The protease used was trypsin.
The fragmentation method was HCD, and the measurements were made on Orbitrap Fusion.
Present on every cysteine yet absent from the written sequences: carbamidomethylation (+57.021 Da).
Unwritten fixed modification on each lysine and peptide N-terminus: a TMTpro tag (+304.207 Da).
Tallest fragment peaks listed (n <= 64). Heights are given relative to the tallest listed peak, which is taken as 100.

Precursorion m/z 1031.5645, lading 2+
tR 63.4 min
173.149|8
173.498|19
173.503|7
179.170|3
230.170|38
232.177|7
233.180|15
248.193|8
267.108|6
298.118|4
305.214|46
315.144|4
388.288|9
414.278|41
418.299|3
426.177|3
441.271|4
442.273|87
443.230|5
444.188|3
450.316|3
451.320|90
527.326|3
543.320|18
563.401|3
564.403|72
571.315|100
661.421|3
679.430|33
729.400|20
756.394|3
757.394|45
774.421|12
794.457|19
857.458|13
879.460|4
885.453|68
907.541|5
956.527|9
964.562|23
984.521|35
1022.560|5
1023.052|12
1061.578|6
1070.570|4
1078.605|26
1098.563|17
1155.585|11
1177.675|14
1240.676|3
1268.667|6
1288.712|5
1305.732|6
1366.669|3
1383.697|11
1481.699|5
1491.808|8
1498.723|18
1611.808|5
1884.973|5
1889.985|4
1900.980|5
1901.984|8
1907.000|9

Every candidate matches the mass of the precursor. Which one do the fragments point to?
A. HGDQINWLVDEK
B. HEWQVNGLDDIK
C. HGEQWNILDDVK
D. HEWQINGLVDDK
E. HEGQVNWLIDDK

B; HEWQVNGLDDIK.

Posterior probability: 99%
Fragment matches: 305.214 [tag ion]; 315.144 [int(WQ)]; 414.278 [a1]; 426.177 [int(EWQ-H2O)]; 442.273 [b1]; 444.188 [int(EWQ)]; 451.320 [y1]; 543.320 [a2]; 564.403 [y2]; 571.315 [b2]; 661.421 [y3-H2O]; 679.430 [y3]; 729.400 [a3]; 757.394 [b3]; 794.457 [y4]; 857.458 [a4]; 885.453 [b4]; 907.541 [y5]; 956.527 [a5]; 964.562 [y6]; 984.521 [b5]; 1022.560 [p-H2O 2+]; 1023.052 [p-NH3 2+]; 1061.578 [y7-NH3]; 1070.570 [a6]; 1078.605 [y7]; 1098.563 [b6]; 1155.585 [b7]; 1177.675 [y8]; 1240.676 [a8]; 1268.667 [b8]; 1288.712 [y9-NH3]; 1305.732 [y9]; 1366.669 [b9-NH3]; 1383.697 [b9]; 1481.699 [b10-NH3]; 1491.808 [y10]; 1498.723 [b10]; 1611.808 [b11]